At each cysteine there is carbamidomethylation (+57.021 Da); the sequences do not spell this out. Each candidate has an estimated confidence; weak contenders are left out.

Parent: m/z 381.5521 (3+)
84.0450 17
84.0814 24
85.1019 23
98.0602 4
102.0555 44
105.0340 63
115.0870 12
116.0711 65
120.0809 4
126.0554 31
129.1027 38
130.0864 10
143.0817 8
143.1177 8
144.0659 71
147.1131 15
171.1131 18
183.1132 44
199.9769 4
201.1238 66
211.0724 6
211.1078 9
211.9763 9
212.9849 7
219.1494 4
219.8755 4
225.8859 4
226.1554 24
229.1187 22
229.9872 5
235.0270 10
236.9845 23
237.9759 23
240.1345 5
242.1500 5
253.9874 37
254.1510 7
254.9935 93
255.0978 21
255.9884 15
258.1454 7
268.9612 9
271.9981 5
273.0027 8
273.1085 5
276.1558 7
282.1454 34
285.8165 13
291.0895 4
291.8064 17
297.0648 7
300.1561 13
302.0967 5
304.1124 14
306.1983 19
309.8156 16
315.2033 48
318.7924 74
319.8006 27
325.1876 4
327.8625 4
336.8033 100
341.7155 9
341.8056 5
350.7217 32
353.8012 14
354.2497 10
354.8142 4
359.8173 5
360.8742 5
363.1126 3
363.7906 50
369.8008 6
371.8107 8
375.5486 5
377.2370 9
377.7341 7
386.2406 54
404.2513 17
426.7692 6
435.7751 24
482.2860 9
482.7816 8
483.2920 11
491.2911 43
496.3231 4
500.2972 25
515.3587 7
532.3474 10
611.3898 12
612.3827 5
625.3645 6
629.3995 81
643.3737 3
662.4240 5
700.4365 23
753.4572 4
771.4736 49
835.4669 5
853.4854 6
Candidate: (ac)-TEVAAPKKEK (0.99)
Mods: acetylation on the N-terminus
Intensity explained: 45%
Bonds covered: 9 of 9
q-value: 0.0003
Protein match: 40S ribosomal protein S33, putative (Tc00.1047053506413.30, Q4CXV6)
Location: 23-32
Measured neutral mass: 1141.634 Da
Stretches of unproven order: none
Labelled peaks: [(84.0450, "Imm-E-H2O"), (84.0814, "Imm-K-NH3"), (102.0555, "Imm-E"), (116.0711, "a1"), (129.1027, "y1-H2O"), (130.0864, "y1-NH3"), (144.0659, "b1"), (147.1131, "y1"), (240.1345, "AAP internal"), (242.1500, "VAA internal"), (255.0978, "b2-H2O"), (258.1454, "y2-H2O"), (273.1085, "b2"), (276.1558, "y2"), (282.1454, "EVA-H2O internal"), (300.1561, "EVA internal"), (306.1983, "y5-H2O²⁺"), (315.2033, "y5²⁺"), (341.7155, "y6-H2O²⁺"), (350.7217, "y6²⁺"), (354.2497, "PKK internal"), (375.5486, "p-H2O³⁺"), (377.2370, "y7-H2O²⁺"), (386.2406, "y7²⁺"), (404.2513, "y3"), (426.7692, "y8-H2O²⁺"), (435.7751, "y8²⁺"), (483.2920, "PKKE internal"), (491.2911, "y9-H2O²⁺"), (500.2972, "y9²⁺"), (532.3474, "y4"), (611.3898, "y5-H2O"), (629.3995, "y5"), (700.4365, "y6"), (753.4572, "y7-H2O"), (771.4736, "y7")]

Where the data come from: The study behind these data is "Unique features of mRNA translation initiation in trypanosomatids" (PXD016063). The study's record names Leishmania tarentolae and Trypanosoma cruzi strain CL Brener. The study determines the cryo-EM structure of the 43S pre-initiation complex from Trypanosoma cruzi and compares features with mammals. Mass spectrometry identified the protein composition of purified initiation complexes, including a kinetoplastid-specific DDX60-like helicase. Cleaved with trypsin. Which instrument? Q Exactive.